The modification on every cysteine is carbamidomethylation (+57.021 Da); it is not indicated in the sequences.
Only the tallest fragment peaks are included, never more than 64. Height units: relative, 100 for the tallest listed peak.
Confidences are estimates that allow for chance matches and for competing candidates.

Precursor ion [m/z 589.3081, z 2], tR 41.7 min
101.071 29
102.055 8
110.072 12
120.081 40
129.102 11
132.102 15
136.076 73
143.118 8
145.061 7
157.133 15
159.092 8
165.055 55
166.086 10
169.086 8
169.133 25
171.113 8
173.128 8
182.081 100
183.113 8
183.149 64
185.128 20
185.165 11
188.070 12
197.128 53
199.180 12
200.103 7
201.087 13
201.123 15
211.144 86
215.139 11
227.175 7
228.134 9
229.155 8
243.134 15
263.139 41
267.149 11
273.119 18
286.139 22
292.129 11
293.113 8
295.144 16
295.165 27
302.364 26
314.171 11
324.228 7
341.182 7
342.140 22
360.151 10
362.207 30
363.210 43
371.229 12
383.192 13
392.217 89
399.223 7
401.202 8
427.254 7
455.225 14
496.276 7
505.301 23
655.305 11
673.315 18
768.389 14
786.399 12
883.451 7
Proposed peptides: {"SGQSIAELPLY": 0.50, "SGQSIAEIPLY": 0.50}
The I/L forms fit the peaks equally well.
Neutral mass: 1176.602 Da
Fragment annotation (top candidate):
  101.071 Q immonium
  102.055 E immonium
  136.076 Y immonium
  145.061 b2
  182.081 y1
  273.119 b3
  295.165 y2
  314.171 int IAE
  324.228 int LPL
  342.140 b4-H2O
  360.151 b4
  392.217 y3
  401.202 int SIAE
  427.254 int IAEL
  455.225 b5-H2O
  505.301 y4
  655.305 b7-H2O
  673.315 b7
  768.389 b8-H2O
  786.399 b8
  883.451 b9

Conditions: The origin of the sample is Legionella pneumophila. Proteolysis: trypsin. These are HCD spectra acquired on Q Exactive.